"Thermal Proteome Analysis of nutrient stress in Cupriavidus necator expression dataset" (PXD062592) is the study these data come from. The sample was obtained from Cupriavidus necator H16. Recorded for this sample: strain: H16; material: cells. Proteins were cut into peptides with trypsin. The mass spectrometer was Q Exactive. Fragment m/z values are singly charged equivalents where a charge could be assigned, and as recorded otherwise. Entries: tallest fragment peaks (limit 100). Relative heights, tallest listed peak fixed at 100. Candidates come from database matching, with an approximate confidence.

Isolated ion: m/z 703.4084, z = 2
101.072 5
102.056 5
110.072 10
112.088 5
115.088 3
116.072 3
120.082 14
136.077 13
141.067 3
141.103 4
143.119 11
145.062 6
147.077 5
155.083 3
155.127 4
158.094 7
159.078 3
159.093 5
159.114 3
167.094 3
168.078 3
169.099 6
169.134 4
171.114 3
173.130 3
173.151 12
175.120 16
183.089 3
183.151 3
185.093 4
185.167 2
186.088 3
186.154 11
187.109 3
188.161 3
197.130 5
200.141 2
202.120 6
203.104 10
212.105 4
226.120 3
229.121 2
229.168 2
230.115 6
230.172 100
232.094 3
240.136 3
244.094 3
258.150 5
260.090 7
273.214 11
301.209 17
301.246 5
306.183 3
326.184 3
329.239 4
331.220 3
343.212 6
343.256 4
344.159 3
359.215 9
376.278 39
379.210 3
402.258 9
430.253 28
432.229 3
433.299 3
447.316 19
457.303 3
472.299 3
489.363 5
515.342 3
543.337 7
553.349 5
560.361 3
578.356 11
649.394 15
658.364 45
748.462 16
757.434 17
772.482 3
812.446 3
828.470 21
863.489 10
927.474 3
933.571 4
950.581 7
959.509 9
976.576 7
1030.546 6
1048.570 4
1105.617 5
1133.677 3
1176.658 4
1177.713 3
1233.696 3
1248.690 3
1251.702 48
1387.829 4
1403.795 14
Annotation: {"376.278": "y1", "447.316": "y2", "578.356": "y3", "649.394": "y4", "748.462": "y5", "863.489": "y6", "976.576": "y7", "1105.617": "y8", "301.209": "b1", "430.253": "b2", "543.337": "b3", "658.364": "b4", "757.434": "b5", "828.470": "b6", "959.509": "b7", "1030.546": "b8", "273.214": "a1", "402.258": "a2", "515.342": "a3", "102.056": "imm(E)", "230.172": "cleaved tag"}
Candidate sequences:
  [+229.1629]-AEIDVAMAK[+229.1629] (99%)
Mods: a TMT 6/10/11-plex tag on the N-terminus and a TMT 6/10/11-plex tag on K9
Calculated mass: 1404.8052 Da
Precursor error: -2.1 ppm
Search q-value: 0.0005
Protein: 2-hydroxychromene-2-carboxylate isomerase (H16_A0173, Q0KF96)
Taxon: Cupriavidus necator
Precursor neutral mass: 1404.802 Da
Order not shown by the fragments: none